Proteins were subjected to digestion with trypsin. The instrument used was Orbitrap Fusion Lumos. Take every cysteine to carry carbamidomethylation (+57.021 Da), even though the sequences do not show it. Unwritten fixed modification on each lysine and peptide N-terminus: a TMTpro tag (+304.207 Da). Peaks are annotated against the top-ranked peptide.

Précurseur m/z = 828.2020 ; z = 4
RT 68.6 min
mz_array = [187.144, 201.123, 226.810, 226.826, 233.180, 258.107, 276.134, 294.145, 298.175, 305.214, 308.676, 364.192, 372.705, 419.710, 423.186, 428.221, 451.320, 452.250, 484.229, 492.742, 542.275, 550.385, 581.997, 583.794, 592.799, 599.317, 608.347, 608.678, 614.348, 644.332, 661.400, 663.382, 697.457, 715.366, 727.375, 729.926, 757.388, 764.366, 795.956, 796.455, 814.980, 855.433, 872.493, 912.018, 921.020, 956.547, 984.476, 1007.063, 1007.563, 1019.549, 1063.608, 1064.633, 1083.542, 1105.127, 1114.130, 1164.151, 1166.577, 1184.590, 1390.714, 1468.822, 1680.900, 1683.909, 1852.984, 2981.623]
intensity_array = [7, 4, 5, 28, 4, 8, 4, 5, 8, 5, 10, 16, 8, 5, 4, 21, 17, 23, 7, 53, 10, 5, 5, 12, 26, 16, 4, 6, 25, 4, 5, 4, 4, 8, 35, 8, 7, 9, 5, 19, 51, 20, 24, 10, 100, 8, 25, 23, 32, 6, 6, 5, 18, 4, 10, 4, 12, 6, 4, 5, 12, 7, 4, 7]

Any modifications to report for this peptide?
Yes, the peptide carries oxidation on M1 and deamidation on N12.

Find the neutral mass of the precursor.
3308.779 Da, calculated as (m/z − 1.00728) × 4.

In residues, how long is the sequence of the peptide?
24 residues long.

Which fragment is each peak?
921.020 = y14++, 814.980 = y12++, 727.375 = b3, 1007.563 = y16++ iso1, 614.348 = y14+++, 984.476 = b5, 872.493 = y13++, 1007.063 = y16++, 452.250 = b1, 855.433 = b4, 1083.542 = b6, 451.320 = y1, 599.317 = b2, 1166.577 = b7-H2O, 1114.130 = y18++, 912.018 = y14-H2O++, 956.547 = y15++, 729.926 = y10++, 258.107 = int. QE, 1063.608 = y17++, 1184.590 = b7, 1019.549 = b6-CH4SO, 305.214 = cleaved tag, 661.400 = y9++, 1064.633 = y7, 581.997 = y13+++, 550.385 = y2, 201.123 = int. VT, 697.457 = y3, 276.134 = int. FQ, 1105.127 = y18-H2O++

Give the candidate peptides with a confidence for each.
M[+15.9949]FQQEVTITAPN[+0.9840]GLHTRPAAQFVK
Match confidence: secure

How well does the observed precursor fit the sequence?
A theoretical m/z of 828.2032 puts the error at -1.4 ppm.